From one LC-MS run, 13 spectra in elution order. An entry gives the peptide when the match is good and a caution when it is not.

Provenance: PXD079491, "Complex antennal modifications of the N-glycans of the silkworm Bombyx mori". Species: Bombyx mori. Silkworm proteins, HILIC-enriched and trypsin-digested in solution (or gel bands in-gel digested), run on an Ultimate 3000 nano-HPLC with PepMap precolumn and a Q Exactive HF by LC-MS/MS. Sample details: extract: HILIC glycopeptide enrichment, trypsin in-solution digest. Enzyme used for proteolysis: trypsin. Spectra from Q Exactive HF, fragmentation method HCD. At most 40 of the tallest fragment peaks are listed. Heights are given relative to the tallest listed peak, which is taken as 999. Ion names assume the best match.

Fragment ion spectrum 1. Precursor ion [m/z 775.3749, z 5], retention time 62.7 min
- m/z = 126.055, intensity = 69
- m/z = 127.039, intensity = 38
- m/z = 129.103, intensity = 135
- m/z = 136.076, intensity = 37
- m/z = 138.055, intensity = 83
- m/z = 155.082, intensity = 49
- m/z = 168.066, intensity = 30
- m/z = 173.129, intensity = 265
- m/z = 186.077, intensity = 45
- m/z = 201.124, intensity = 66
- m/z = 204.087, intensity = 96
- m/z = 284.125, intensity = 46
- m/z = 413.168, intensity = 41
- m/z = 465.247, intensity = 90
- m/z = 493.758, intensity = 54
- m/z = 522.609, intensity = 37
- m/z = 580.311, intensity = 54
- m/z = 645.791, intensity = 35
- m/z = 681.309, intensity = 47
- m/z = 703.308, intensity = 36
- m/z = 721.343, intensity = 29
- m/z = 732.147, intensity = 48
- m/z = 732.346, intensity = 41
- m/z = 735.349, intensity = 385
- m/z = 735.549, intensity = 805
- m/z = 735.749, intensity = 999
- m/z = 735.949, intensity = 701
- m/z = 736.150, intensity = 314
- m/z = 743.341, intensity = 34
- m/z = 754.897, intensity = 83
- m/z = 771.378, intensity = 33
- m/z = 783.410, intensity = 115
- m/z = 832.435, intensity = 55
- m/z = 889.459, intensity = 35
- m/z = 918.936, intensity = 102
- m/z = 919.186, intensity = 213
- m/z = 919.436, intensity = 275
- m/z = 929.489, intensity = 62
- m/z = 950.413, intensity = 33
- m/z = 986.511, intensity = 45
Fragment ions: 129.103 [y1-H2O], 173.129 [a2], 201.124 [b2], 493.758 [y8²⁺], 522.609 [y14³⁺], 735.349 [y36⁵⁺], 735.549 [y36⁵⁺ M+1], 735.749 [y36⁵⁺ M+2], 735.949 [y36⁵⁺ M+3], 771.378 [y21³⁺], 783.410 [y14²⁺], 889.459 [y7], 986.511 [y8]
Interpretation: SIPGEEEGVGGVGANHAPPDDNHAPPAADKPPPEPQH(+57.02)K (very low); alternatively SIPGEEEGVGGVGANHAPPDDNH(+57.02)APPAADKPPPEPQHK (very low); alternatively SIPGEEEGVGGVGANH(+57.02)APPDDNHAPPAADKPPPEPQHK (very low)

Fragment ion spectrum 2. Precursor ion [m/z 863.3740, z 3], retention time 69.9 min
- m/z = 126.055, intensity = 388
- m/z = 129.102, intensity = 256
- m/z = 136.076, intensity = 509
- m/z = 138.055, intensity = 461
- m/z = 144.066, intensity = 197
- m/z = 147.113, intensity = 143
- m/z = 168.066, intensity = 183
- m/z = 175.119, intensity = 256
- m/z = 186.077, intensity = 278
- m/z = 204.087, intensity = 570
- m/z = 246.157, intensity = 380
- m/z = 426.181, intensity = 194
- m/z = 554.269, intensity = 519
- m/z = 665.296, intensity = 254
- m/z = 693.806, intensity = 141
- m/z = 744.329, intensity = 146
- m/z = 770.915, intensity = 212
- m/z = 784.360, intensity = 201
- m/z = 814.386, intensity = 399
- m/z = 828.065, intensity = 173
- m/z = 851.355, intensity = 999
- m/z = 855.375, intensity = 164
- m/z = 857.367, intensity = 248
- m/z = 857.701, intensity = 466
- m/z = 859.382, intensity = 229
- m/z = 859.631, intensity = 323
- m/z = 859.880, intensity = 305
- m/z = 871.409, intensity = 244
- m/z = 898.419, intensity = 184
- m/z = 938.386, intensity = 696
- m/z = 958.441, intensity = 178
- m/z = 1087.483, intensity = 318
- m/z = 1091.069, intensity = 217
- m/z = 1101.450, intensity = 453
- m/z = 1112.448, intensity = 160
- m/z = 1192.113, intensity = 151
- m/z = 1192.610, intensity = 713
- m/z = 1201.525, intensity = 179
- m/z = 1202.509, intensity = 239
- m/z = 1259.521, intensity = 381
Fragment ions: 136.076 [imm. Y], 175.119 [y1], 246.157 [y2], 426.181 [y7²⁺], 554.269 [b4], 665.296 [b11²⁺], 693.806 [b12²⁺], 744.329 [b13²⁺], 814.386 [b6], 851.355 [y7], 857.367 [precursor-H2O³⁺], 857.701 [precursor-NH3³⁺], 871.409 [b7], 938.386 [y8], 958.441 [b8], 1087.483 [b9], 1101.450 [y9], 1201.525 [b10], 1202.509 [y10], 1259.521 [y11]
Interpretation: (+57.02)-RPENPYGSENQGTYSPYDDDAR (moderate)

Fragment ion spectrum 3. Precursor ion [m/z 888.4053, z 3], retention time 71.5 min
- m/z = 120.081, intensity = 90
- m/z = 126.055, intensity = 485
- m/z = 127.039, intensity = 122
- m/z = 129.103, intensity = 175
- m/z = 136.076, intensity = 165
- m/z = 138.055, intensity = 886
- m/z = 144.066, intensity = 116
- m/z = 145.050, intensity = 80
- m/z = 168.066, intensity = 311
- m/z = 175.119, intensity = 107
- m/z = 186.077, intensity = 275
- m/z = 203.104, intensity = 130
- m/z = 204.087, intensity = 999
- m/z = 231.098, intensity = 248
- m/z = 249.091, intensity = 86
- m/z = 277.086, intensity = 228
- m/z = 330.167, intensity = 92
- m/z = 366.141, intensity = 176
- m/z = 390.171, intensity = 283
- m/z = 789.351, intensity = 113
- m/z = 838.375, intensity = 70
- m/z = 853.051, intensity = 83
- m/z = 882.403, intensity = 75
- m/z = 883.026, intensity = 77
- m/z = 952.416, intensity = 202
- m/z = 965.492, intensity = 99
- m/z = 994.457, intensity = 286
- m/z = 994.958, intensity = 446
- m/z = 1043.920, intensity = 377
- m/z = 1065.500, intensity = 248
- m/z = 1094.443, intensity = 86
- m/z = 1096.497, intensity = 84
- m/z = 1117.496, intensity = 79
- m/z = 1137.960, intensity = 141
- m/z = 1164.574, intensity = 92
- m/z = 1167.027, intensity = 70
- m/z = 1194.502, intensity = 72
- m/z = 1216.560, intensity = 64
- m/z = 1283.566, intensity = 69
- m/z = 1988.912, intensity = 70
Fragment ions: 129.103 [y1-H2O], 203.104 [a2], 231.098 [b2], 330.167 [b3], 882.403 [precursor-NH3³⁺], 1117.496 [y19²⁺], 1167.027 [y20²⁺], 1216.560 [y21²⁺]
Interpretation: TEVVDNQEQNKVEEDEQSADIDK with an M+1 precursor (low)

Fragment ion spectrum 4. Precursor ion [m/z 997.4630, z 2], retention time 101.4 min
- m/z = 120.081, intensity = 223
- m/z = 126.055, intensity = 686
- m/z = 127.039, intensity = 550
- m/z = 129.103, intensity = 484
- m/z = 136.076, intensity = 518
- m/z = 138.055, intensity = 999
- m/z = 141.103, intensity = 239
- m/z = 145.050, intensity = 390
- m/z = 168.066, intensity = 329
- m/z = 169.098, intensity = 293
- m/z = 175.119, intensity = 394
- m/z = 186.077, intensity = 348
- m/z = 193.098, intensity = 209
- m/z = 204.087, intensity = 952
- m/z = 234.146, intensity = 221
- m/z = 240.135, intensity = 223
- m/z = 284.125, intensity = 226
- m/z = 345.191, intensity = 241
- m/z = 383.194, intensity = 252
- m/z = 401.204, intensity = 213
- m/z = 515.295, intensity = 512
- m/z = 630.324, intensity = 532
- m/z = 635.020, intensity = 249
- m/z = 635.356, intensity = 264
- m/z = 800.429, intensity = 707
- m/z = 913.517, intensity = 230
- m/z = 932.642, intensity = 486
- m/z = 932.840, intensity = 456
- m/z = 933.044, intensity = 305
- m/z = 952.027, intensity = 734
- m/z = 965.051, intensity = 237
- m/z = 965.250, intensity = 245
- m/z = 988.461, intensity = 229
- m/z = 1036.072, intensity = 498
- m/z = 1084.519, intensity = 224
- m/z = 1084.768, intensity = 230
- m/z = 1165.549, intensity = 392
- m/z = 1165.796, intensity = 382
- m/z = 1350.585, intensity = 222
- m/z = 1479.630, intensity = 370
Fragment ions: 129.103 [y1-H2O], 234.146 [y2], 383.194 [b4-H2O], 401.204 [b4], 988.461 [precursor-NH3²⁺], 1350.585 [y11], 1479.630 [y12]
Interpretation: GEITIENNQEEMEIESK with an M+1 precursor (high)
Modifications: none
Formula: C81H133N21O35S
Matched intensity: 13%
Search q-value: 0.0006
From protein: Hemolin (A0A8R2M820)
Protein's organism: Bombyx mori

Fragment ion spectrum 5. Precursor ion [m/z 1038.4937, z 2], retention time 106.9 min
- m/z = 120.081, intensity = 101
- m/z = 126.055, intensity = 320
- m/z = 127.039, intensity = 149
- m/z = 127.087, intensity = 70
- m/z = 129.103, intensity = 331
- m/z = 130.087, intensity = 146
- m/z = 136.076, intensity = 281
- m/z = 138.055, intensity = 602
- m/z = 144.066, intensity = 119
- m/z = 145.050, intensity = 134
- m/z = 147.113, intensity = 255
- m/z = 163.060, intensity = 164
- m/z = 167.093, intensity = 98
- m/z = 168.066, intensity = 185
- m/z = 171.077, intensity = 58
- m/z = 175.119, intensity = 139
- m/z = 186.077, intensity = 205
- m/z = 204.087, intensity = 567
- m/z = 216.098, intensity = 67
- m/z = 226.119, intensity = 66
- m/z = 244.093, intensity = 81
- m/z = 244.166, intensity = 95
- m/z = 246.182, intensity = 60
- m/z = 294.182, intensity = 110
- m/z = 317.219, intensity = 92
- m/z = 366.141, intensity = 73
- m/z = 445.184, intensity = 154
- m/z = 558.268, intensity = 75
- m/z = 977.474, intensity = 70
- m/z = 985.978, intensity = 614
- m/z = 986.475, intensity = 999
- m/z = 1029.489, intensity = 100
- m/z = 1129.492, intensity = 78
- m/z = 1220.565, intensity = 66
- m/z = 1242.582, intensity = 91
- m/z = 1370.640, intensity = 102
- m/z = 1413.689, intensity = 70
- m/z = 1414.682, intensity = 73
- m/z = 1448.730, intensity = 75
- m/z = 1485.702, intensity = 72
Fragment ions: 120.081 [imm. F], 129.103 [y1-H2O], 130.087 [y1-NH3], 147.113 [y1], 294.182 [y2], 985.978 [y19-NH3²⁺], 986.475 [y19-NH3²⁺ M+1], 1029.489 [precursor-NH3²⁺]
Interpretation: SSGSSSDKSDVITLTDSNFK with an M+1 precursor (very low); alternatively YLSMNPSVYTVGGDRC(+57.02)TR (very low); alternatively SSGSSSDKSDVITLTDSN(+0.98)FK (very low)

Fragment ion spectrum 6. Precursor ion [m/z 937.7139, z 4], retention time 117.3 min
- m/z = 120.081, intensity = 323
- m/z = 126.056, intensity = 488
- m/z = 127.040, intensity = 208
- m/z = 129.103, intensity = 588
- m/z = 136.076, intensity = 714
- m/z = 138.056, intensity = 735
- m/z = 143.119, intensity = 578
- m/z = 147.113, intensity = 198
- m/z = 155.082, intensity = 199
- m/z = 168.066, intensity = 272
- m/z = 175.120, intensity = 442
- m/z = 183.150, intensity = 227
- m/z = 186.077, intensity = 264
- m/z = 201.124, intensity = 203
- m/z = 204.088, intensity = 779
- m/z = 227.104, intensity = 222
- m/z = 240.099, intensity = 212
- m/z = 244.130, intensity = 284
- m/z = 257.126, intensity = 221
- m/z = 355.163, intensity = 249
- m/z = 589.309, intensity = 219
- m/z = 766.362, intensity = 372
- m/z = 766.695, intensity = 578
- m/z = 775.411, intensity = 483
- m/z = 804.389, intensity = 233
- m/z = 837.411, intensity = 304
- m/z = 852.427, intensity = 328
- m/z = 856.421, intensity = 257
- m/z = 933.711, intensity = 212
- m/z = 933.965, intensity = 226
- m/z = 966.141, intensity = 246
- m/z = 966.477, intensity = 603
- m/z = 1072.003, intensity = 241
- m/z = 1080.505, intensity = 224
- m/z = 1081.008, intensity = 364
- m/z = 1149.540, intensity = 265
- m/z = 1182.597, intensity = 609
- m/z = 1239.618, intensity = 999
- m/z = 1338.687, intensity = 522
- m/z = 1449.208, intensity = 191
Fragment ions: 120.081 [imm. F], 136.076 [imm. Y], 175.120 [y1], 183.150 [a2], 355.163 [int PEQ], 589.309 [y5], 766.362 [b20³⁺], 766.695 [b20³⁺ M+1], 775.411 [y7], 852.427 [b7], 966.141 [y26³⁺], 966.477 [y26³⁺ M+1], 1072.003 [b19-NH3²⁺], 1080.505 [b19²⁺], 1081.008 [b19²⁺ M+1], 1182.597 [y10], 1239.618 [y11], 1338.687 [y12]
Interpretation: LPEQQQQPGSQGQEH(+57.02)ETTVHIVGPFYSVQSAQR (very low); alternatively LPEQQQQPGSQGQEHETTVH(+57.02)IVGPFYSVQSAQR (very low)

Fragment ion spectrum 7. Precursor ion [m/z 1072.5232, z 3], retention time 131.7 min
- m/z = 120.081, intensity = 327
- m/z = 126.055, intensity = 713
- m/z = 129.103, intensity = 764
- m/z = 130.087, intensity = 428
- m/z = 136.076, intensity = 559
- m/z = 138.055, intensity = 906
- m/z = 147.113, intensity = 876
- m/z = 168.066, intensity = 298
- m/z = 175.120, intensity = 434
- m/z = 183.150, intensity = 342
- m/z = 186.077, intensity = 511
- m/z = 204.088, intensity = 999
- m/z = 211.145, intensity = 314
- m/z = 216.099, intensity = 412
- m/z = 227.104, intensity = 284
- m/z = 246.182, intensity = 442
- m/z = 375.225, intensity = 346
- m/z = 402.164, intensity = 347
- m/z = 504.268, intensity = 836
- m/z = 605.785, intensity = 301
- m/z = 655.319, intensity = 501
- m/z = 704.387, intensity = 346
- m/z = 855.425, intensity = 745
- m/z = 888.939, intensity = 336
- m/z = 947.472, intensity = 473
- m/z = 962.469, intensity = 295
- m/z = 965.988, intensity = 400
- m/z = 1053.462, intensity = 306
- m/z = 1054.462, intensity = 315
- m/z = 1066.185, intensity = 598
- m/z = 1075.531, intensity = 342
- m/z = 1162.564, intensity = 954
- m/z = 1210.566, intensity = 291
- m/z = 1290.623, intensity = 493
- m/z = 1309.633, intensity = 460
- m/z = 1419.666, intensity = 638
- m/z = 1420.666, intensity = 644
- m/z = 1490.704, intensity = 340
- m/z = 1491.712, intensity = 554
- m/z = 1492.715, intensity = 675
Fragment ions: 129.103 [y1-H2O], 130.087 [y1-NH3], 147.113 [y1], 216.099 [b2], 227.104 [int EP], 246.182 [y2], 375.225 [y3], 402.164 [b4], 504.268 [y4], 605.785 [b11²⁺], 655.319 [b12²⁺], 704.387 [y6], 855.425 [b8], 888.939 [b17-H2O²⁺], 947.472 [y8], 962.469 [b18²⁺], 1066.185 [precursor-NH3³⁺], 1075.531 [y9], 1162.564 [y10], 1210.566 [b11], 1290.623 [y11], 1309.633 [b12], 1419.666 [y12], 1420.666 [y12 M+1], 1490.704 [y13], 1491.712 [y13 M+1], 1492.715 [y13 M+2]
Interpretation: TNGEPEKVPEEVIEATAEQSQNETVEEVK with an M+2 precursor (very high)
Modifications: none
Formula: C134H217N35O56
Matched intensity: 68%
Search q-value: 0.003
From protein: Uncharacterized protein (A0A8R2QW25)
Protein's organism: Bombyx mori

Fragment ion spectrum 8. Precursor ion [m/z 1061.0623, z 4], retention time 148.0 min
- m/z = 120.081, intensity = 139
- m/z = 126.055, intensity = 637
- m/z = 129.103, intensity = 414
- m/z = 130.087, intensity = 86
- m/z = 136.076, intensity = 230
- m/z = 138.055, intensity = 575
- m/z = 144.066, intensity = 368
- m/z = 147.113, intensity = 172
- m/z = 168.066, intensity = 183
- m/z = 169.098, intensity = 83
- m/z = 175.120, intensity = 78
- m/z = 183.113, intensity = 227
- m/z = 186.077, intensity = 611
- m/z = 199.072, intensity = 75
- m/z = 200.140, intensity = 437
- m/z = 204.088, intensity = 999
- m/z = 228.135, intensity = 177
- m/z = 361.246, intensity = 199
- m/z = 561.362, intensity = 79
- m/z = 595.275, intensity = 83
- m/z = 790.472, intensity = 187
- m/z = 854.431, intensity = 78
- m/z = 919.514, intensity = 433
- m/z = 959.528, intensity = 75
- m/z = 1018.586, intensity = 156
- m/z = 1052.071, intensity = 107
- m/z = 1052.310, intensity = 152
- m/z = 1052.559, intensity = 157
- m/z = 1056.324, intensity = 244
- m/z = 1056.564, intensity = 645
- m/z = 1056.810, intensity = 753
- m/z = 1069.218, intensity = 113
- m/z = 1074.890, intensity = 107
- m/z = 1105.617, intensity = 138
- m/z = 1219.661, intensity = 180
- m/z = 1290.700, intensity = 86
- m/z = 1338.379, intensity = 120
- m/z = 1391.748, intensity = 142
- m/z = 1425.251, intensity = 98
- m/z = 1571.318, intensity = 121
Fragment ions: 129.103 [y1-H2O], 130.087 [y1-NH3], 147.113 [y1], 200.140 [a2], 228.135 [b2], 361.246 [y3], 561.362 [y5], 790.472 [y7], 854.431 [b8-H2O], 919.514 [y8], 1018.586 [y9], 1056.564 [precursor-NH3⁴⁺], 1056.810 [precursor-NH3⁴⁺ M+1], 1074.890 [b30³⁺], 1105.617 [y10], 1219.661 [y11], 1290.700 [y12], 1338.379 [y37³⁺], 1391.748 [y13], 1425.251 [b26²⁺], 1571.318 [y29²⁺]
Interpretation: QVSESVLEVKPLEQTEIITSEHTGTITANSVETQTVTLK with an M+1 precursor (high)
Modifications: none
Formula: C182H307N47O68
Matched intensity: 48%
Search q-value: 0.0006
From protein: Titin-like protein (Bmtitin1, Q8T102)
Protein's organism: Bombyx mori

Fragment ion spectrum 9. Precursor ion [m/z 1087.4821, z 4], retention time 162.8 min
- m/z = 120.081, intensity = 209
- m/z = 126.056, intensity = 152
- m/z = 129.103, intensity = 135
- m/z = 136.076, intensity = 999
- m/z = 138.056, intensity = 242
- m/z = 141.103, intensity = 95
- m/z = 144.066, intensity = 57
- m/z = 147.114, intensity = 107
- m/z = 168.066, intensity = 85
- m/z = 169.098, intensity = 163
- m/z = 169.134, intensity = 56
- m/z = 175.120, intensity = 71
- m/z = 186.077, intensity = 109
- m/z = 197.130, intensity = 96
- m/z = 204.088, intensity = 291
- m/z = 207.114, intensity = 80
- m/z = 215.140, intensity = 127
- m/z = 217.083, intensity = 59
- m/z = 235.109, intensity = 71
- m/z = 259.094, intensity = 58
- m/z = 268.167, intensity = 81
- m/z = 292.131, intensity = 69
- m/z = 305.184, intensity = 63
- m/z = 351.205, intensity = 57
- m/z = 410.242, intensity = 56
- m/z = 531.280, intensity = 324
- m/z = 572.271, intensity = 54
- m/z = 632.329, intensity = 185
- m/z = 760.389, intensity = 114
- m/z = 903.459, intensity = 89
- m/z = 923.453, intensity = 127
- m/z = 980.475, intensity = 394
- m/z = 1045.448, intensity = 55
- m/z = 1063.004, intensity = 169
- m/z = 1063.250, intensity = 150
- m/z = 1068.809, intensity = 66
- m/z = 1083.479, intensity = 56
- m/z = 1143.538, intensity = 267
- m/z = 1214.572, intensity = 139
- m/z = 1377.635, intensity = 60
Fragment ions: 129.103 [y1-H2O], 136.076 [imm. Y], 147.114 [y1], 207.114 [int AY-CO], 217.083 [int ES], 235.109 [int AY], 259.094 [int EE], 292.131 [int QY], 305.184 [y3], 531.280 [y5], 572.271 [y10²⁺], 632.329 [y6], 760.389 [y7], 923.453 [y8], 980.475 [y9], 1143.538 [y10], 1214.572 [y11], 1377.635 [y12]
Interpretation: (+57.02)-EIENTEDYVEEVYDASQYHGQDGLGAYAYGYQTPESAK (very low); alternatively EIENTEDYVEEVYDASQYH(+57.02)GQDGLGAYAYGYQTPESAK (very low)

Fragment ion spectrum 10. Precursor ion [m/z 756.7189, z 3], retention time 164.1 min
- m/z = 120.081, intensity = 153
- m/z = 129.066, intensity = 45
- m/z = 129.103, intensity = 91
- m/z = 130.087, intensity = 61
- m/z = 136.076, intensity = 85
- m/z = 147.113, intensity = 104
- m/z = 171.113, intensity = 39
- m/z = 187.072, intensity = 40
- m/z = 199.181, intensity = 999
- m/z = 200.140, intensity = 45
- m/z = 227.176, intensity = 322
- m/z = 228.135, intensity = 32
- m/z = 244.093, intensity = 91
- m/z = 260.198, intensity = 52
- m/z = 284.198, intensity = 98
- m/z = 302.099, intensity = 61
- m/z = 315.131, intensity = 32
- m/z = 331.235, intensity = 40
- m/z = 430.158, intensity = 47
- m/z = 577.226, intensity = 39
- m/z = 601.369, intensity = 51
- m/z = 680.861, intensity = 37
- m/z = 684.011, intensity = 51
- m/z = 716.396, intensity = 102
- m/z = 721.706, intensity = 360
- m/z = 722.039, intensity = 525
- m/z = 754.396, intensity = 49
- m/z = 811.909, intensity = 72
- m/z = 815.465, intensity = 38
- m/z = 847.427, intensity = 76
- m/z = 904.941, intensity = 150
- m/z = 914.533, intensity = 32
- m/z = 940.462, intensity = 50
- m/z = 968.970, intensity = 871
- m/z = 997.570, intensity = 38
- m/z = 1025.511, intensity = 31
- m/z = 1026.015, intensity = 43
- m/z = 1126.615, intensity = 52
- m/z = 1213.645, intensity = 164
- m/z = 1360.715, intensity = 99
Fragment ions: -
Interpretation: no reliable match

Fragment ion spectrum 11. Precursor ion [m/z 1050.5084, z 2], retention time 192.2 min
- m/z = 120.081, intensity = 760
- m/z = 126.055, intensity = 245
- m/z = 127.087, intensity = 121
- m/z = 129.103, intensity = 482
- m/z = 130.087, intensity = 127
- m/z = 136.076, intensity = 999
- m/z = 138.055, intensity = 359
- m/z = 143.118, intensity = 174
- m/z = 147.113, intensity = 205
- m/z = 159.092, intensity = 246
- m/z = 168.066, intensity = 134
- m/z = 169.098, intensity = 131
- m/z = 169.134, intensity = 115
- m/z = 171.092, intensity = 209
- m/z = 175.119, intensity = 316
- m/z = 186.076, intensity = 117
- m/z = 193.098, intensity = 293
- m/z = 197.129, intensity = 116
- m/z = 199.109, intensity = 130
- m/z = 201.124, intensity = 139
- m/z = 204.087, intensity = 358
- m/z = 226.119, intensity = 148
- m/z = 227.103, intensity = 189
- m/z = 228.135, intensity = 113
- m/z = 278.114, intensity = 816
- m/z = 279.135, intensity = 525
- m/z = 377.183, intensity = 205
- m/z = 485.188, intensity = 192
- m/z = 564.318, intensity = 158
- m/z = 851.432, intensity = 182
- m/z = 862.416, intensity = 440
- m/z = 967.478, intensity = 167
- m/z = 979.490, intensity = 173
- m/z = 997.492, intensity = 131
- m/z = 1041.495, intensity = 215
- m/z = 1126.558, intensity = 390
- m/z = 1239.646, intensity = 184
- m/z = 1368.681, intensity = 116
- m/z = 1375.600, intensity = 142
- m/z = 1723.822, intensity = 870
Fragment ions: 120.081 [imm. F], 136.076 [imm. Y], 169.134 [int VP-CO], 175.119 [y1], 193.098 [a1], 197.129 [int VP], 199.109 [int PE-CO], 227.103 [int PE], 278.114 [b2], 377.183 [b3], 485.188 [int PEEE], 564.318 [y4], 851.432 [y7], 862.416 [y14²⁺], 979.490 [y8], 1041.495 [precursor-H2O²⁺], 1126.558 [y9], 1239.646 [y10], 1368.681 [y11], 1723.822 [y14]
Interpretation: (+57.02)-YGVPEEEIFQTADLFER (moderate)

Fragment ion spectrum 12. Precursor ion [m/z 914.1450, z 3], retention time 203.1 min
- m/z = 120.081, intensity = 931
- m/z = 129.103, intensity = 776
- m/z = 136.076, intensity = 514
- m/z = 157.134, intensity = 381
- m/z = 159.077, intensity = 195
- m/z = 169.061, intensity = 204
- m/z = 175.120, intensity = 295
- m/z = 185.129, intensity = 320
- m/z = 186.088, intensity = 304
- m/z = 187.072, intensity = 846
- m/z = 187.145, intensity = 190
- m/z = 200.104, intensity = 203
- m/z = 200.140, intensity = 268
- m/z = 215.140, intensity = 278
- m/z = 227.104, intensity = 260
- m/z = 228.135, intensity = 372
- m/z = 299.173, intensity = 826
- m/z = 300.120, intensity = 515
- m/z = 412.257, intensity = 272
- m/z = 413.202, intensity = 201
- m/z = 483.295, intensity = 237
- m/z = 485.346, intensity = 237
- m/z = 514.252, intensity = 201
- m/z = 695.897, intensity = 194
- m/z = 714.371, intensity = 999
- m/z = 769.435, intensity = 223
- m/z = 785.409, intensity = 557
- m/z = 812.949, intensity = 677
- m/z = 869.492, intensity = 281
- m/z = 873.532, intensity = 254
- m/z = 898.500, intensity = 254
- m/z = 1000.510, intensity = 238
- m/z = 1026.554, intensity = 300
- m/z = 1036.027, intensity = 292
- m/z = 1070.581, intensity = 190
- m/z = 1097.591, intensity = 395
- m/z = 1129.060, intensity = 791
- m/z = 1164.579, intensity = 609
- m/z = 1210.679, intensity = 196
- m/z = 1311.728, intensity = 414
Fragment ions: 120.081 [imm. F], 157.134 [a2], 159.077 [int AS], 169.061 [int GE-H2O], 175.120 [y1], 185.129 [b2], 187.072 [int GE], 187.145 [int IT-CO], 200.104 [int AQ], 200.140 [int LN-CO], 215.140 [int IT], 228.135 [int LN], 299.173 [b3], 412.257 [b4], 483.295 [b5], 714.371 [y6], 785.409 [y7], 898.500 [y8], 1000.510 [y18²⁺], 1026.554 [y9], 1036.027 [y19²⁺], 1097.591 [y10], 1129.060 [y21²⁺], 1164.579 [y22²⁺], 1210.679 [y11], 1311.728 [y12]
Interpretation: ALNLAGEASC(+57.02)EAQITLAQLAPGFTHR with an M+1 precursor (very high)
Modifications: carbamidomethylation on C10
Formula: C118H191N35O38S
Matched intensity: 69%
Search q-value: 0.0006

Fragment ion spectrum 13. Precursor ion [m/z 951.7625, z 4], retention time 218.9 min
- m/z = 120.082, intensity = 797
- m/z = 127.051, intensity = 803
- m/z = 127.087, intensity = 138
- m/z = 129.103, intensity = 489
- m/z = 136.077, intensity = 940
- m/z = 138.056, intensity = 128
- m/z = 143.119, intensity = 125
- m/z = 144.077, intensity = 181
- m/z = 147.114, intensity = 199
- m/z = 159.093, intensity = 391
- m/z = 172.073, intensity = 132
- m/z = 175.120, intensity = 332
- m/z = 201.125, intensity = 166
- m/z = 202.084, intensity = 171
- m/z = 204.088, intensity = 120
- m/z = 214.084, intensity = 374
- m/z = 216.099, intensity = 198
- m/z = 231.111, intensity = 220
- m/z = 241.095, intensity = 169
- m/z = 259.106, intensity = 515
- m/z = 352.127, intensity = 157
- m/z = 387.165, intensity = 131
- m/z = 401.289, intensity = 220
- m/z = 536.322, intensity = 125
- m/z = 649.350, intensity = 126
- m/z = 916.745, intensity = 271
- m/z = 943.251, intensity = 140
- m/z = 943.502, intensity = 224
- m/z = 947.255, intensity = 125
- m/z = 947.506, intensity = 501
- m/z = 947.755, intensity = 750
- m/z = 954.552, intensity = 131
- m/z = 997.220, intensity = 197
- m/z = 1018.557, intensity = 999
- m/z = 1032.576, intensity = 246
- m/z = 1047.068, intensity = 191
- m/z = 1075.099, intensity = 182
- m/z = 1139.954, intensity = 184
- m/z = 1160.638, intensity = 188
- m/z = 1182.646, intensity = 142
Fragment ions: 120.082 [imm. F], 136.077 [imm. Y], 144.077 [a1], 172.073 [b1], 175.120 [y1], 201.125 [int SI], 202.084 [int SN], 216.099 [int SQ], 231.111 [a2], 241.095 [b2-H2O], 259.106 [b2], 387.165 [b3], 401.289 [y3], 649.350 [y12²⁺], 947.255 [precursor-H2O⁴⁺], 947.506 [precursor-NH3⁴⁺], 947.755 [precursor-NH3⁴⁺ M+1], 997.220 [y28³⁺], 1018.557 [y19²⁺], 1032.576 [y10], 1075.099 [y20²⁺], 1139.954 [y32³⁺], 1160.638 [y11], 1182.646 [y33³⁺]
Interpretation: (+57.02)-NSQSNNIAAYITAHLLPPVAQVFHQSAGSITDLLR (low)